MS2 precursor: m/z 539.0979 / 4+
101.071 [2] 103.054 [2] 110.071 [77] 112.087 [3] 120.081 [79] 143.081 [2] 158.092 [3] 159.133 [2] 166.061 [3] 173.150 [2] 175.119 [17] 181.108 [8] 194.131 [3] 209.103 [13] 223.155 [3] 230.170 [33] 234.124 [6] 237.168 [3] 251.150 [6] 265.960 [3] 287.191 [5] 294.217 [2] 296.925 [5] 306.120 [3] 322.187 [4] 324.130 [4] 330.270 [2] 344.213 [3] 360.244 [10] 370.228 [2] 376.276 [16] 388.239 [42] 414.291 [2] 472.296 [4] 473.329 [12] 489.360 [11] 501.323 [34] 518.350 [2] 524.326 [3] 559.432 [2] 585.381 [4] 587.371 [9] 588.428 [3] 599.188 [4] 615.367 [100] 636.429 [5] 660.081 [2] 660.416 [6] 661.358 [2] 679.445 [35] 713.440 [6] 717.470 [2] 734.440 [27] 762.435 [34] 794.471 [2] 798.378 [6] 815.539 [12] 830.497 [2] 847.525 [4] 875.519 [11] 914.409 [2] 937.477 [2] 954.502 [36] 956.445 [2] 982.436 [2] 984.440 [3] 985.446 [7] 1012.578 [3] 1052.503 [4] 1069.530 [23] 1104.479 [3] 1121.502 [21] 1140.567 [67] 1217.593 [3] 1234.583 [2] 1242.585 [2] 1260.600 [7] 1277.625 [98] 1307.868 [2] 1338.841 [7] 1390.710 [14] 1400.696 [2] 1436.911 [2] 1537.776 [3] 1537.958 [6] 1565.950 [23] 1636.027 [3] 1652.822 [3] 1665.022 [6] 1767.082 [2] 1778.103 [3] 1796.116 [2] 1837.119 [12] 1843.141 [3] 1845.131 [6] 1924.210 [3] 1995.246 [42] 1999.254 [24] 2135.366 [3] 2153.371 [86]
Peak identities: 2153.371 precursor, 230.170 intact tag, 1565.950 b7, 376.276 y1, 815.539 b3, 489.360 y2, 1338.841 y7, 1537.958 a7, 1665.022 b8, 588.428 y3, 1778.103 b9, 559.432 a1, 1436.911 b6, 717.470 y4, 294.217 b1++
ID: [TMT6plex]-K[TMT6plex]IDK[TMT6plex]YTEVLK[TMT6plex]
ID confidence: high, 90%
Mods: a TMT 6/10/11-plex tag on the N-terminus, a TMT 6/10/11-plex tag on K1, a TMT 6/10/11-plex tag on K4 and a TMT 6/10/11-plex tag on K10; Elemental formula: C89[13C]16H177N17[15N]4O25; Monoisotopic mass: 2152.3643 Da; Bonds covered: 6 of 9; Source protein: Large ribosomal subunit protein uL13 (RPL13A, P40429); Location: 188-197; Measured neutral mass: 2152.362 Da; Order not fixed by the main ion series: I2-D3, K4-T6

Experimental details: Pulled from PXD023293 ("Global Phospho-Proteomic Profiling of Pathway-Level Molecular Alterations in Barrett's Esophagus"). Source species: Homo sapiens. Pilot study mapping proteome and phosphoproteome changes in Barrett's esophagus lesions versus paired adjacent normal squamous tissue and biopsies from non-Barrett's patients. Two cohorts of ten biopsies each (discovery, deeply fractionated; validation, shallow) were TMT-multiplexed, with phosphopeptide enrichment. Sample conditions: material: esophageal biopsy; multiplexed: Barrett's esophagus, paired adjacent normal and non-Barrett's control biopsies. Digestion protease: trypsin. Measurements were performed with Q Exactive HF-X as the instrument. Note that fragments of known charge are reported as if singly charged.